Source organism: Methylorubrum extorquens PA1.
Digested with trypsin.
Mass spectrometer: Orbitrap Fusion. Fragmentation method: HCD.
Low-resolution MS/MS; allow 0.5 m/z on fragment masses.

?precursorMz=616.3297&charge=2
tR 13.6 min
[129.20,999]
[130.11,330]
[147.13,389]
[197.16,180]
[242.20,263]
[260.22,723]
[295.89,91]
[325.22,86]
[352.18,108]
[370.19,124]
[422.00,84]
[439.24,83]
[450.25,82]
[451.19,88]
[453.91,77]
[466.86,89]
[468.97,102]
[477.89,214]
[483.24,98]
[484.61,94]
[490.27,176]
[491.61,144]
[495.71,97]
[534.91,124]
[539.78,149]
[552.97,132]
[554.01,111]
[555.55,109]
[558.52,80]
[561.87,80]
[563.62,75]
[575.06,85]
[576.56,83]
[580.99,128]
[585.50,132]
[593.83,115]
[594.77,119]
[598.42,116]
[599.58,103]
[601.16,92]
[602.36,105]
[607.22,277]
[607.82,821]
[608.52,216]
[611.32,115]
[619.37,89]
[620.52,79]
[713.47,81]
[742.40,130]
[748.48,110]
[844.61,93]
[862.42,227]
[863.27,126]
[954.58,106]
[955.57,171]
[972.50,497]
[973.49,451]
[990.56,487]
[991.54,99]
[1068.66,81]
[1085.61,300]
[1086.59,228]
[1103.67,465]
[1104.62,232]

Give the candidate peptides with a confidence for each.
{"KLQNEETELK": "99%"}

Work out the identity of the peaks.
y1-H2O	129.20
y1	147.13
b2	242.20
y2	260.22
b3-H2O	352.18
b3	370.19
y4	490.27
y5-NH3	602.36
parent-H2O(2+)	607.82
y5	619.37
b6	742.40
y6	748.48
y7	862.42
y7+i	863.27
b8	972.50
y8	990.56
y8+i	991.54
b9	1085.61
y9	1103.67
y9+i	1104.62

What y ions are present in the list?
y1, y2, y4, y5, y6, y7, y8 and y9.

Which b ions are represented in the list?
b2, b3, b6, b8 and b9.

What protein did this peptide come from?
RNA polymerase sigma factor RpoD (rpoD, A0A2N9AYB8), residues 275 to 284.

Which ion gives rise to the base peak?
What appears at m/z 129.20 is y1-H2O, namely the last residue (K), charge 1+ after loss of water.